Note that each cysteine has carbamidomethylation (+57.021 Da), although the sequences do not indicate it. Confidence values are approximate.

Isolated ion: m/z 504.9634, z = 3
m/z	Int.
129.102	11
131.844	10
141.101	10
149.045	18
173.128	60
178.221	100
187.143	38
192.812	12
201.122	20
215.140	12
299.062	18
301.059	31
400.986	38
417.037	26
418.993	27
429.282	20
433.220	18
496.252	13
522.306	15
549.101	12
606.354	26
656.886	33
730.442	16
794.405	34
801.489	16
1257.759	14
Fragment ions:
  429.282 y4
  215.140 y4(2+)
  730.442 y7 +VTT
  801.489 y8 +A
  522.306 y9(2+) +K(+114.04)
  606.354 y11(2+) +PA
  656.886 y12(2+) +T
  201.122 b2 +TV
  129.102 y1-H2O
  173.128 a2
Putative peptide: TVTPAK(+114.04)AVTTPGKK
Estimated confidence: fairly high
Mods: a diglycine remnant of ubiquitin on K6 | Formula: C66H117N19O21 | Theoretical neutral mass: 1511.8671 Da | Precursor mass error: +0.8 ppm | Explained intensity: 36% | Bonds covered: 6 of 13 | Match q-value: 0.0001 | Source protein: Nucleolin (NCL, P19338) | Species: Homo sapiens | Precursor neutral mass: 1511.868 Da | Stretches of unproven order: T1-V2, P4-A5, V8-T10, P11-K14

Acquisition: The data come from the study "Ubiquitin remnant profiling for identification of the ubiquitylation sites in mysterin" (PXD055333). The sample was sourced from Homo sapiens. The sample: strain: HEK293T; material: cells; genotype: mysterin RING finger and RZ finger mutant (H4014N/H4509A) overexpression; extract: K-ε-GG ubiquitin remnant peptide enrichment. The protein sample was treated with trypsin for digestion. Mass spectrometer: Orbitrap Fusion Lumos. Fragmentation method: HCD.